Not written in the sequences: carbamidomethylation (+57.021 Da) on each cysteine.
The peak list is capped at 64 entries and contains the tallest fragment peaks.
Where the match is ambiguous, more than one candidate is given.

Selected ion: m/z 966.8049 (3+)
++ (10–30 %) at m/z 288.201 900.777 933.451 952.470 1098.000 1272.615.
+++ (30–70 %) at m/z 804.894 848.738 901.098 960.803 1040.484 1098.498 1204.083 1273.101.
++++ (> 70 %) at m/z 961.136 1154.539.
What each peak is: 288.201 is y2 | 804.894 is y13²⁺ | 1040.484 is y17²⁺ | 1098.000 is y18²⁺ | 1154.539 is y19²⁺ | 1204.083 is y20²⁺ | 1272.615 is y21²⁺ | 960.803 is prec-H2O³⁺ | 961.136 is prec-NH3³⁺ | 1098.498 is y18²⁺ 13C
Peptide call: TPGVHVIDCPVDYSENDRILNSELR, good, 90%
Modified residues: only the fixed ones | Elemental formula: C123H196N36O43S | Bond coverage: 7 of 24 | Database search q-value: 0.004 | Protein: Acetolactate synthase (PP_1157, Q877U6) | Protein's organism: Pseudomonas putida

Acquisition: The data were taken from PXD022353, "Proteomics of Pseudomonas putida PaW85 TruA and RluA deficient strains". Source species: Pseudomonas putida KT2440. Sample details: strain: PaW85 (KT2440 isogenic); material: whole cells; genotype: truA deletion; medium: M9 glucose + casamino acids; time: mid-log phase. Peptides were produced with trypsin as the protease. The peptides were measured on LTQ Orbitrap XL.